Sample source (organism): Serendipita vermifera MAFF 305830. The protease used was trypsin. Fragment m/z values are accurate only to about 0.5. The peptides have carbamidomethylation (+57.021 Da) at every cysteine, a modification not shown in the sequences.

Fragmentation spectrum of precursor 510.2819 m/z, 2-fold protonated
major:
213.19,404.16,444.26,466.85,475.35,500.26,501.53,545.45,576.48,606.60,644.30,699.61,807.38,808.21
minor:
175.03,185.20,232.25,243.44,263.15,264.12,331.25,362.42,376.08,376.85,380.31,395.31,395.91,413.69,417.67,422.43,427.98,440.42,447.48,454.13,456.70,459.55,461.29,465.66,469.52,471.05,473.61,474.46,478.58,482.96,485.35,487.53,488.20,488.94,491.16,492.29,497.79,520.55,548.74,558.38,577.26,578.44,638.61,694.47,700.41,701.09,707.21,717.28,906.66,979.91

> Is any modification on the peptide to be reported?
The answer is no.

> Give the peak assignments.
175.03 is y1 +R; 232.25 is y2 +G; 444.26 is y4 +PD; 545.45 is y5 +T; 644.30 is y6 +V; 807.38 is y7 +Y; 404.16 is y7 2+; 213.19 is b2 +LV; 475.35 is b4 +YV; 576.48 is b5 +T; 395.31 is y7-H2O 2+; 558.38 is b5-H2O; 185.20 is a2; 501.53 is parent-H2O 2+; 808.21 is y7 13C

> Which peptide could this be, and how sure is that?
LVYVTPDGR [near certain]

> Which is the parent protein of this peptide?
Glycoside hydrolase family 16 protein (M408DRAFT_328756, A0A0C2WTL6), residues 93 to 101.

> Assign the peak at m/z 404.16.
That peak, m/z 404.16, is y7 2+: the last 7 residues (YVTPDGR), charge 2+.

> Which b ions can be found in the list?
b2, b4 and b5.

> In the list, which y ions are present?
y1, y2, y4, y5, y6 and y7.